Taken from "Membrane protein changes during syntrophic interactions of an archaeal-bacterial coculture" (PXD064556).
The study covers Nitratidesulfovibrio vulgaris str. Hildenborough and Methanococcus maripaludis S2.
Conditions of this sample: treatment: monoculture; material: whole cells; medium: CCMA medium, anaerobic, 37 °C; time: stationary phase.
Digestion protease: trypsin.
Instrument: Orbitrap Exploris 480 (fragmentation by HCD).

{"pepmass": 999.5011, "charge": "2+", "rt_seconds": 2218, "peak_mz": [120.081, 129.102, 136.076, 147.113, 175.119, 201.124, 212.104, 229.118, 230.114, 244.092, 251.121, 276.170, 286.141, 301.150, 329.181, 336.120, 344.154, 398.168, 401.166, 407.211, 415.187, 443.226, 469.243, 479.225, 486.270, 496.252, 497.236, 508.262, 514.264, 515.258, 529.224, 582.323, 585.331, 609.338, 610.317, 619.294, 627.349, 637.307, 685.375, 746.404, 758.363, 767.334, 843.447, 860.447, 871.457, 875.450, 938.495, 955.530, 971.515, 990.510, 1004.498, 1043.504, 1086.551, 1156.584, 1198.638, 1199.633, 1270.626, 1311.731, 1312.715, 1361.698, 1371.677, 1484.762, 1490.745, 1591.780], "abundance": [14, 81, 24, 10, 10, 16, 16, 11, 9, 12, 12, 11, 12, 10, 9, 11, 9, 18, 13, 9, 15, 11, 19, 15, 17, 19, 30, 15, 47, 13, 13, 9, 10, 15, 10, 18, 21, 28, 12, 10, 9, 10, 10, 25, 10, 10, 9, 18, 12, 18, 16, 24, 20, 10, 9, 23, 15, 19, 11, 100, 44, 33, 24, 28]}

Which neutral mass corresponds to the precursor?
By the relation M = (m/z − 1.00728) × 2, M is 1996.988 Da.

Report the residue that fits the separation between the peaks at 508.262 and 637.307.
The separation is 129.045, consistent with glutamate (E) at residue mass 129.043.

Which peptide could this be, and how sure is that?
MFKTEPFIEESIEEIR
Match probability: 99%

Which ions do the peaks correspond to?
120.081 is imm(F) | 175.119 is y1 | 251.121 is a2 | 407.211 is b3 | 508.262 is b4 | 619.294 is b5-H2O | 637.307 is b5 | 746.404 is y6 | 860.447 is y14²⁺ | 875.450 is y7 | 1004.498 is y8 | 1361.698 is y11 | 1490.745 is y12 | 1591.780 is y13

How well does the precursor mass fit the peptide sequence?
The theoretical m/z is 999.4981, which gives an error of +3.0 ppm.

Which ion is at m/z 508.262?
The peak at m/z 508.262 belongs to b4, i.e. the first 4 residues (MFKT), charge 1+.

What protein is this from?
GMP synthase [glutamine-hydrolyzing] subunit B (guaAB, Q6LYU3, Methanococcus maripaludis), residues 1 to 16.